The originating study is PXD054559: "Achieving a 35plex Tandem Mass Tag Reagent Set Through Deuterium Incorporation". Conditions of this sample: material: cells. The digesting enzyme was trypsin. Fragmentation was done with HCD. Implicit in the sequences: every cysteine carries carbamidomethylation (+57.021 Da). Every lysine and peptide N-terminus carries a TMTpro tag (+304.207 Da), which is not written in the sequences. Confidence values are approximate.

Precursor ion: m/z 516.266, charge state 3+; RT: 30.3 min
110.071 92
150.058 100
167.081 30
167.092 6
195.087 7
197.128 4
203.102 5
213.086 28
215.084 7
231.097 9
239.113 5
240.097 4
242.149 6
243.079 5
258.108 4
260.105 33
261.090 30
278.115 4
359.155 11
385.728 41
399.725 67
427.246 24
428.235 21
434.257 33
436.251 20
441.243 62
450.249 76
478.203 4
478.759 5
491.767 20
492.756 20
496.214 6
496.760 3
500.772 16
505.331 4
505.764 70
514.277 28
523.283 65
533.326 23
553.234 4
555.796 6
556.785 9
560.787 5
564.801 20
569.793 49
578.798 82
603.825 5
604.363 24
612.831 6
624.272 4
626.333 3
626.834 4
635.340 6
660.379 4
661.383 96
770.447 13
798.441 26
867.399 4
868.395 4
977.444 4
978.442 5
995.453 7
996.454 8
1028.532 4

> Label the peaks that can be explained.
y1 (150.058) | b4 (661.383) | imm. H (110.071) | b8^2+ (578.798) | b6^2+ (450.249) | b7-H2O^2+ (505.764) | b5^2+ (399.725) | b6-H2O^2+ (441.243) | b8-H2O^2+ (569.793) | b1 (434.257) | y2-H2O (260.105) | y2-NH3 (261.090) | internal TE-H2O (213.086) | b5 (798.441) | b3 (604.363) | b2 (533.326) | a5 (770.447) | internal TEQ (359.155) | internal TE (231.097) | y9-H2O (996.454) | internal GH (195.087) | internal HTEQ (496.214) | internal GH-CO (167.092) | b9^2+ (635.340) | internal QL (242.149) | internal TE-CO (203.102) | internal HT (239.113) | internal EQ-H2O (240.097) | a2 (505.331) | y7-H2O (868.395) | b7 (1028.532) | internal EQ (258.108) | b9-NH3^2+ (626.834) | y2 (278.115) | b9-H2O^2+ (626.333)

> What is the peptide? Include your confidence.
EVAGHTEQLQM
Confidence in the match: high, 99%
Also possible: none